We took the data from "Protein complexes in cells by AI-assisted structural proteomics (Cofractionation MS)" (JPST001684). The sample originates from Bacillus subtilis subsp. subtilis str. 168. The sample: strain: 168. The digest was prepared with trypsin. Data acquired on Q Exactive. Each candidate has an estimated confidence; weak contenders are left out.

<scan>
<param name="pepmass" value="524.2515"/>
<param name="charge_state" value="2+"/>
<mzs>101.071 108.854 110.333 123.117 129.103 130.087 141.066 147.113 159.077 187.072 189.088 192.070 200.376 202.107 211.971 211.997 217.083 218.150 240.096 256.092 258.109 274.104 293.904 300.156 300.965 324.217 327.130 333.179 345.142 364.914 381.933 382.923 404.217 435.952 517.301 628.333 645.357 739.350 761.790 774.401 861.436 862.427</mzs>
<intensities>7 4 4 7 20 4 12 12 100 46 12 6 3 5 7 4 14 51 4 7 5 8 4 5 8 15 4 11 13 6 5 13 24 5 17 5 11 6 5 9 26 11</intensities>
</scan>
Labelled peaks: 159.077 (a2), 218.150 (y2), 187.072 (b2), 861.436 (y8), 404.217 (y4), 129.103 (y1-H2O), 517.301 (y5), 217.083 (SE internal), 345.142 (SEQ internal), 189.088 (SE-CO internal), 147.113 (y1), 645.357 (y6), 333.179 (y3), 774.401 (y7), 274.104 (b3), 101.071 (immonium Q), 256.092 (b3-H2O), 258.109 (EQ internal), 628.333 (y6-NH3), 300.156 (LAD internal), 130.087 (y1-NH3), 327.130 (SEQ-H2O internal)
Peptide: DASEQLADAK
Confidence: confident, 99%
Modifications: none | Precursor mass error: +0.4 ppm | Bonds covered: 8 of 9 | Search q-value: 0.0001 | From protein: Peptide chain release factor 1 (prfA, P45872) | Order not shown by the fragments: D1-A2